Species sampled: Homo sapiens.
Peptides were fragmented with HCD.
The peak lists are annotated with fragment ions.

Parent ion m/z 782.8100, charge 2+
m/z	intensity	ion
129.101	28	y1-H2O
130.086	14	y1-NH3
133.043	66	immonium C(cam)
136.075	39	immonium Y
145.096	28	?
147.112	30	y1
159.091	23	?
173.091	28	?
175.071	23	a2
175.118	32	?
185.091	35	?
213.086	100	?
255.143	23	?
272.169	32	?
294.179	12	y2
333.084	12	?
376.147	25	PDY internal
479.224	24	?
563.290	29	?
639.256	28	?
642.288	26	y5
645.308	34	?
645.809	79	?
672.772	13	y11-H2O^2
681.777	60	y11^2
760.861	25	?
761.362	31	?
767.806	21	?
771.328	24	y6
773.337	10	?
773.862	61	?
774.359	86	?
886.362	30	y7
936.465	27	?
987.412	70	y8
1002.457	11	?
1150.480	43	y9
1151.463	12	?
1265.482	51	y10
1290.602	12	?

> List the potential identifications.
DSPDYTDESC[Carbamidomethyl]TFK 0.99

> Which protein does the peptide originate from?
Interferon alpha/beta receptor 2 (IFNAR2, P48551), residues 30 to 42.

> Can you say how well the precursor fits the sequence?
Against the calculated m/z of 782.8090, the error is +1.2 ppm.